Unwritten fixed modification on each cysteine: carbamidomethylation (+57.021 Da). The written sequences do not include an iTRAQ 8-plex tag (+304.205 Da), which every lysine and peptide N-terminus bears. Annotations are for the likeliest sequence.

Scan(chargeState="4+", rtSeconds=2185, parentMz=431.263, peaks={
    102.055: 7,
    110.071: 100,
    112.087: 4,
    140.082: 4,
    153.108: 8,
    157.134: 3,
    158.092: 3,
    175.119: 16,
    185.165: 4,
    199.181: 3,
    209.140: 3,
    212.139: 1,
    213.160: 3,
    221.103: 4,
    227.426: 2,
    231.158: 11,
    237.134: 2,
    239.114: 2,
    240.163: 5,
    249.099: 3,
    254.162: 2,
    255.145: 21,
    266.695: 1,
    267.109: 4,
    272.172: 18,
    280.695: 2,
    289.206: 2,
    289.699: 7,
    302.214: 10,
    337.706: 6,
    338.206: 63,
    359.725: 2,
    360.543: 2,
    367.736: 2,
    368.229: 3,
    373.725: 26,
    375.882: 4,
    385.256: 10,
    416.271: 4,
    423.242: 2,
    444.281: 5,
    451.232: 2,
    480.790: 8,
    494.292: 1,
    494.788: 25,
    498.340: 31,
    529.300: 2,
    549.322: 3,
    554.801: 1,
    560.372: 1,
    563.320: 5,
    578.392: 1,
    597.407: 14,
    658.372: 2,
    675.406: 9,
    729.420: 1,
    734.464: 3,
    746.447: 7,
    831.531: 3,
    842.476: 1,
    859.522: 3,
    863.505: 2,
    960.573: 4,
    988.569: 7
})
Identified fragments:
175.12: y1
272.17: y2
385.26: y3
498.34: y4
597.41: y5
734.46: y6
367.74: y6^2
863.51: y7
231.16: b1^2
560.37: b2
280.70: b2^2
675.41: b3
338.21: b3^2
746.45: b4
373.73: b4^2
859.52: b5
988.57: b6
494.79: b6^2
563.32: b7^2
375.88: b7^3
158.09: y1-NH3
254.16: y2-H2O
255.15: y2-NH3
368.23: y3-NH3
658.37: b3-NH3
729.42: b4-NH3
554.80: b7-NH3^2
831.53: a5
960.57: a6
185.17: internal-VI-CO
209.14: internal-HV-CO
213.16: internal-VI
237.13: internal-HV
239.11: internal-EH-CO
249.10: internal-EH-H2O
267.11: internal-EH
102.06: immonium E
110.07: immonium H
112.09: immonium R-NH3
Best match: RVN[+0.9840]AIEHVIIPR
Est. probability: 99%
Also possible: none close
Mods: deamidation on N3
Explained intensity: 83%
Backbone bonds with an ion: 11 of 11
Residues the ladder does not order: none

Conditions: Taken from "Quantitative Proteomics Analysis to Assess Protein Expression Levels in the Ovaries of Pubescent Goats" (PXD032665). Material from Capra hircus was analysed. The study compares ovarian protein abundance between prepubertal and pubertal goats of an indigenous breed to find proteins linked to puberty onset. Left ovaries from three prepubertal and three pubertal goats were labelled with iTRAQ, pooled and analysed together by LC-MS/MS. Proteins were digested with trypsin. Acquisition instrument: Q Exactive HF.